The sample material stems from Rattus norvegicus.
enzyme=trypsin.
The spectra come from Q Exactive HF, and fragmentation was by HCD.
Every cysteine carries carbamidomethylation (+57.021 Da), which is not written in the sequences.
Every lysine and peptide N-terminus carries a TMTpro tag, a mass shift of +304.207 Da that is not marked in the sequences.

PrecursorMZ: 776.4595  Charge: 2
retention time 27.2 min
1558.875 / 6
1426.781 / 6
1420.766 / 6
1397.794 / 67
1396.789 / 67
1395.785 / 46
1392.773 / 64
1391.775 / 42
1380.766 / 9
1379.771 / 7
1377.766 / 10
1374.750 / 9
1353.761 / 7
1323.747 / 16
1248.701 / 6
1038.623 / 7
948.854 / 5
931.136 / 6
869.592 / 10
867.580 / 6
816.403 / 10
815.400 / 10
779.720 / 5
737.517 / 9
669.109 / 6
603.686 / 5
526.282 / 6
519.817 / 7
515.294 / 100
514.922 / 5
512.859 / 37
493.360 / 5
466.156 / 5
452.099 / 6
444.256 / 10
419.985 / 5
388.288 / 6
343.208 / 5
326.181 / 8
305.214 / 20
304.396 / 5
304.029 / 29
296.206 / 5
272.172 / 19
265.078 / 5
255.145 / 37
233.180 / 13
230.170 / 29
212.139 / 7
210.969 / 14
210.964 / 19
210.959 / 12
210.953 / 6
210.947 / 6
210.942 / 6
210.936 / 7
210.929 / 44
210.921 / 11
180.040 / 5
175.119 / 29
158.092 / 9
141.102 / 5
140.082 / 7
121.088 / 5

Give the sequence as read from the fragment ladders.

The precursor ion (m/z 776.4595, charge 2+) has a neutral mass of 1550.904 Da.

y series, read from the C-terminus, starting from water plus a proton (19.018):
y1 175.119: +156.101 = R
y2 272.172: +97.053 = P
y3 343.208: +71.036 = A
y4 444.256: +101.048 = T
y5 515.294: +71.038 = A
y 815.400: +300.106 = possibly H + Y, or N + W
Spacing between the final y ion and MH+: 736.51 = K(+304.21) with the terminal +304.21

The steps fix K[gap 300.106]ATAPR, where a mass stands for residues that they leave open.

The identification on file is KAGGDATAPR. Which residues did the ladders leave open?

AGGD weighs 300.107, for the gap of 300.106.
The whole peptide comes to 1550.903 Da, against 1550.904 measured.

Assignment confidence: 99%
Fragment assignments:
m/z 515.29: y5
m/z 255.15: y2-NH3
m/z 175.12: y1
m/z 305.21: whole tag
m/z 272.17: y2
m/z 444.26: y4
m/z 815.40: y9
m/z 158.09: y1-NH3
m/z 737.52: b1
m/z 326.18: y3-NH3
m/z 343.21: y3